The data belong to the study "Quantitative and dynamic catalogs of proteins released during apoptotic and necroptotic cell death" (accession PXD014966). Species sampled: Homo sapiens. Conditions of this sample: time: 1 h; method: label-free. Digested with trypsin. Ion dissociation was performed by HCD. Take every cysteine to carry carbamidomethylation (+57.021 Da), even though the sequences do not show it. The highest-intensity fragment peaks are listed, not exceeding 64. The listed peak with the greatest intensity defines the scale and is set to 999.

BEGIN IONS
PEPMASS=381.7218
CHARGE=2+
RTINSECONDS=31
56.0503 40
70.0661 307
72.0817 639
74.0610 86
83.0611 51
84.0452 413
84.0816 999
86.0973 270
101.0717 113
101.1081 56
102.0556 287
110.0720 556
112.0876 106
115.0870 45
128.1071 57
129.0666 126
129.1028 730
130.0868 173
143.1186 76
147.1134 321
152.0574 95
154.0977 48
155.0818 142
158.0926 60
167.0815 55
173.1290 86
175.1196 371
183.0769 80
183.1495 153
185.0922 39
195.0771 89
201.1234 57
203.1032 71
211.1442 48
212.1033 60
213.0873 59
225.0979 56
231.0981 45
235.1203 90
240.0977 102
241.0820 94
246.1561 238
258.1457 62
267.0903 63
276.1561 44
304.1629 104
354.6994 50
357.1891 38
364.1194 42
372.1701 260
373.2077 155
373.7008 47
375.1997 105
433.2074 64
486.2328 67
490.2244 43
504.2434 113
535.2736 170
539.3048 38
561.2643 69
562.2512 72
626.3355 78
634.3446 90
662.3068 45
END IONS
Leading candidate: KVGTTEK - fairly high
Mods: none | Calculated monoisotopic mass: 761.4283 Da | Share of listed intensity explained: 45% | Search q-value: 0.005 | Source protein: Beta-catenin-like protein 1 (CTNNBL1, Q8WYA6) | Protein positions: 395-401 | Observed mass: 761.429 Da | Residues whose order the peaks leave open: G3-T5
Identified fragments: 147.1134 is y1 +K | 276.1561 is y2 +E | 535.2736 is y5 +GTT | 634.3446 is y6 +V | 129.1028 is y1-H2O | 130.0868 is y1-NH3 | 258.1457 is y2-H2O | 211.1442 is b2-NH3 | 101.1081 is a1 | 373.2077 is precursor-NH3++ | 72.0817 is Imm-V | 74.0610 is Imm-T | 84.0452 is Imm-E-H2O | 84.0816 is Imm-K-NH3 | 102.0556 is Imm-E